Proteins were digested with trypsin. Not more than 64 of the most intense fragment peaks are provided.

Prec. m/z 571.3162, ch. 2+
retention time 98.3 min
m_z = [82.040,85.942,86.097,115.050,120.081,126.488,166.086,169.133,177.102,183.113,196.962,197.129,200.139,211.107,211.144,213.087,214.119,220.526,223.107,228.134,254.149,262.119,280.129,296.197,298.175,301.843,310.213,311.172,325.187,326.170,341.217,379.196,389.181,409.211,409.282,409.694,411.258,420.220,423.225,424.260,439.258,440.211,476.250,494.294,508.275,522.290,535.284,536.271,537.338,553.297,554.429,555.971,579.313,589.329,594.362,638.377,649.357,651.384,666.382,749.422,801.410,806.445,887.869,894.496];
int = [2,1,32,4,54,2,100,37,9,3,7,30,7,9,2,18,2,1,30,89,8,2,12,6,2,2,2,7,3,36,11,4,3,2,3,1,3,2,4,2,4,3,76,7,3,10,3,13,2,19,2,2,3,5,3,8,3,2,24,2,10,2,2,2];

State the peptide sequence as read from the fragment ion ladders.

Charge 2+ and m/z 571.3162 put the neutral mass of the precursor at 1140.618 Da.

y ladder, starting at 19.018 for water plus a proton, read from the C-terminus:
y1 166.086: +147.068 = F
y2 223.107: +57.021 = G
y3 280.129: +57.022 = G
y4 379.196: +99.067 = V
y5 476.250: +97.054 = P
y6 589.329: +113.079 = L/I
y8 801.410: +212.081 = maybe D + P; order not shown
From the end of the y ladder to the whole peptide (MH+): 340.22 = a gap, not read here

b series from the N-terminal end, starting value H+ (1.007):
b2 228.134: +227.127 = maybe A + R, or L/I + N, or Q + V; order not shown
b3 341.217: +113.083 = L/I
b5 553.297: +212.080 = maybe D + P; order not shown
b6 666.382: +113.085 = L/I

What the steps support is [227.127]L[212.080]LPVGGF; they leave the rest open. L = Leu or Ile.

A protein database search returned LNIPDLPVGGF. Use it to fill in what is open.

LN accounts for the 227.127 gap (calc. 227.127).
PD accounts for the 212.080 gap (calc. 212.080).
Whole peptide: calculated 1140.618 Da, measured 1140.618.

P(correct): 0.99
Matched peaks: 86.097 [imm L/I], 115.050 [int. GG], 120.081 [imm F], 166.086 [y1], 169.133 [int. PV-CO], 197.129 [int. PV], 200.139 [a2], 211.107 [b2-NH3], 211.144 [int. IP], 213.087 [int. PD], 214.119 [int. VGG], 223.107 [y2], 228.134 [b2], 254.149 [int. PVG], 262.119 [y3-H2O], 280.129 [y3], 310.213 [int. LPV], 311.172 [int. PVGG], 325.187 [int. NIP], 326.170 [int. IPD], 341.217 [b3], 379.196 [y4], 423.225 [int. PDLP], 440.211 [int. NIPD], 476.250 [y5], 522.290 [int. PDLPV], 535.284 [b5-H2O], 536.271 [b5-NH3], 553.297 [b5], 579.313 [int. PDLPVG], 589.329 [y6], 649.357 [b6-NH3], 666.382 [b6], 801.410 [y8]